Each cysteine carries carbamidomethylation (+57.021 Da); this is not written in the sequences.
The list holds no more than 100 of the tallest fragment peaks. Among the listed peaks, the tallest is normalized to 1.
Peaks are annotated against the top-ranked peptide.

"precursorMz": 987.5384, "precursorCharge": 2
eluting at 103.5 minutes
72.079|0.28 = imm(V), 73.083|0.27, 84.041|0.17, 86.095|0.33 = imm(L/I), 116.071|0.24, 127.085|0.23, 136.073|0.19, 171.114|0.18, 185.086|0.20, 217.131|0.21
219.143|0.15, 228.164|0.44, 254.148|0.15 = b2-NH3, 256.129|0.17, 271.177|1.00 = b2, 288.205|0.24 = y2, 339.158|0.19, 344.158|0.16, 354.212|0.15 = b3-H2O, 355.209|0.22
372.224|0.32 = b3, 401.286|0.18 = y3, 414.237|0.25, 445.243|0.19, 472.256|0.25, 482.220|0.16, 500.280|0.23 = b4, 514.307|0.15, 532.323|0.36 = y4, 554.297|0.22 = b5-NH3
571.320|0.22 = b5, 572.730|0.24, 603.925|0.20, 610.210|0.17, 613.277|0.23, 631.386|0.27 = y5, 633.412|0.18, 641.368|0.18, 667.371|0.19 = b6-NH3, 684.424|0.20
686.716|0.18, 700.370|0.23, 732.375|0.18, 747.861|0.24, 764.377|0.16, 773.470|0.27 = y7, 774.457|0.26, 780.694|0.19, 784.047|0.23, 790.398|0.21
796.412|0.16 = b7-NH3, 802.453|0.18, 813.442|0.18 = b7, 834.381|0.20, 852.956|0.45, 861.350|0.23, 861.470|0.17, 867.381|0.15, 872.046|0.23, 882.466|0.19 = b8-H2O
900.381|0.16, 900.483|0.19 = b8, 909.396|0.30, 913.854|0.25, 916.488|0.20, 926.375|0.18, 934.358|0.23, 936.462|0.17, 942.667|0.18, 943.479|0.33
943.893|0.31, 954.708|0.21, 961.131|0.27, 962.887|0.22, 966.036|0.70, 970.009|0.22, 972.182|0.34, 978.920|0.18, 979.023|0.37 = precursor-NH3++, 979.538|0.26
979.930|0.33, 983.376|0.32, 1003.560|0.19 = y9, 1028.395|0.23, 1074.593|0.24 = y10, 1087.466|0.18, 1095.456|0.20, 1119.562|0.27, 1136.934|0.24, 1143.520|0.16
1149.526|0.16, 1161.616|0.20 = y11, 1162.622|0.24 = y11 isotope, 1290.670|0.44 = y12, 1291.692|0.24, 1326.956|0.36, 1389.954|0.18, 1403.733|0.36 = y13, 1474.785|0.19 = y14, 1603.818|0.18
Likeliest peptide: VK[Carbamyl]TQAIESATEAAVMILR
Estimated probability: 60%
Not ruled out: [Carbamyl]-VKTQAIESATEAAVMILR [30%]
Too few site-determining ions to place the modification firmly.
Observed mass: 1973.062 Da

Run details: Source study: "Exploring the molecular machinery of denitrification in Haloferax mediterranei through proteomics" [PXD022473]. Sample species: Haloferax mediterranei ATCC 33500. The proteins underwent trypsin digestion. Fragmentation technique: CID.